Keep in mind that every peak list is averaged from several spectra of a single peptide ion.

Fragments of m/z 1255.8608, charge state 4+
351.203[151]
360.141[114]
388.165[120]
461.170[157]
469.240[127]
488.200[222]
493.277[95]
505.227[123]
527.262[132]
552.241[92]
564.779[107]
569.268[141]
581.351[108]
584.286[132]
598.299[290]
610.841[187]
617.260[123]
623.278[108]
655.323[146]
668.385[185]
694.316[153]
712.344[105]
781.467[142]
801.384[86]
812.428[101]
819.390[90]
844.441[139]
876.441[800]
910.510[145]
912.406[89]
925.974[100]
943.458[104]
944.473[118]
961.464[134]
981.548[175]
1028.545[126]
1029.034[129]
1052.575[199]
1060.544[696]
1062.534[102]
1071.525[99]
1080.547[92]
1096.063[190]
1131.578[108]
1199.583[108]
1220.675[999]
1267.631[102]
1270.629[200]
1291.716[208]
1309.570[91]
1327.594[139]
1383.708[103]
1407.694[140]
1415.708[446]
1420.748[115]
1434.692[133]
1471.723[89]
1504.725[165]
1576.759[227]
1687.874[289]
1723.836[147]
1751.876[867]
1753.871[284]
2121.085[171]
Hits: {"AAPAASFPVMQQAYAAPMMQQPAQSNAAAPATVPSM(+15.99)EAPAAAEISGHIVR": 0.90}
Modified residues: oxidation on M36 | Elemental formula: C217H343N61O68S4 | Theoretical neutral mass: 5019.4140 Da | Intensity explained: 72% | Organism: Escherichia coli | Order taken from the database: A1-S6, F7-V9, M10-Q11, Y14-A15, A16-Q21, P22-Q24, S25-A27, P30-T32, P34-M36, P39-A40, G46-R50
Assigned peaks:
| m/z | ion |
|---|---|
| 581.351 | y5 |
| 668.385 | y6 |
| 781.467 | y7 |
| 910.510 | y8 |
| 981.548 | y9 |
| 1052.575 | y10 |
| 1220.675 | y12 |
| 610.841 | y12^2+ |
| 1291.716 | y13 |
| 1420.748 | y14 |
| 1751.876 | y17 |
| 876.441 | y17^2+ |
| 925.974 | y18^2+ |
| 1060.544 | y21^2+ |
| 1096.063 | y22^2+ |
| 1131.578 | y23^2+ |
| 1267.631 | y26^2+ |
| 1415.708 | y29^2+ |
| 469.240 | b6 |
| 812.428 | b9 |
| 1071.525 | b11 |
| 1199.583 | b12 |
| 1270.629 | b13 |
| 1504.725 | b15 |
| 1687.874 | y17-64 |
| 844.441 | y17-64^2+ |
| 1028.545 | y21-64^2+ |
| 1383.708 | y29-64^2+ |
| 598.299 | b7-18 |
| 360.141 | internal PMM |
| 388.165 | internal MQQ |
| 461.170 | internal PSM(+15.99)E |
| 488.200 | internal PMMQ |
| 569.268 | internal PAQSNA |
| 584.286 | internal PVMQQ |
| 655.323 | internal PVMQQA |
| 1029.034 | y21-64^2+ isotope |

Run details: The sample under study is from Escherichia coli. Fragmentation | HCD.